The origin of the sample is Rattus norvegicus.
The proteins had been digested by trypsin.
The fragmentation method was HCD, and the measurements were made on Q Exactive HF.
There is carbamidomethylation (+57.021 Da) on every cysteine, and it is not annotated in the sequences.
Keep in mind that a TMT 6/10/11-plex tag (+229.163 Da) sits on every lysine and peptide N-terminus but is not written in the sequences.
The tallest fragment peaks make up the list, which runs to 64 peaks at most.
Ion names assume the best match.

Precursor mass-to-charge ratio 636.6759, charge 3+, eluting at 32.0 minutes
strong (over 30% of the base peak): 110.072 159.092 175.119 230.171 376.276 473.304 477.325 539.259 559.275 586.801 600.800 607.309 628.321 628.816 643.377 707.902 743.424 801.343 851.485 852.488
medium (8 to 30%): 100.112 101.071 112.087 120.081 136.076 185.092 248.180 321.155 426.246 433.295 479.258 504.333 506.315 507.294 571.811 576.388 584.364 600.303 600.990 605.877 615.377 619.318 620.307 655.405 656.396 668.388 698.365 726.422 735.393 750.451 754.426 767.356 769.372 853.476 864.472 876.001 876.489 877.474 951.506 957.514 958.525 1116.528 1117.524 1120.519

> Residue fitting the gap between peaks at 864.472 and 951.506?
The gap comes to 87.034. The residue that fits is serine (S), residue mass 87.032.

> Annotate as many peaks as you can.
101.07	immonium Q
110.07	immonium H
112.09	immonium R-NH3
136.08	immonium Y
159.09	immonium W
175.12	y1+
230.17	whole tag
479.26	b5++
506.32	b2+
615.38	a3+
620.31	b8-NH3++
628.82	b8++
643.38	b3+
864.47	y7+
951.51	y8+
957.51	b5+
958.53	b5+ isotope

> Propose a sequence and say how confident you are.
LYHWQSPDIHQVR
Assignment confidence: 99%

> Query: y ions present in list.
y1, y7 and y8.

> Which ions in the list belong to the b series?
b2, b3, b5 and b8.

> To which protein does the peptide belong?
GDP-fucose protein O-fucosyltransferase 2 (Pofut2, D3ZUN5), residues 203 to 215; the same sequence is also encoded elsewhere (other genes: 1).

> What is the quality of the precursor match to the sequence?
The calculated m/z is 636.6741, so the error is +2.8 ppm.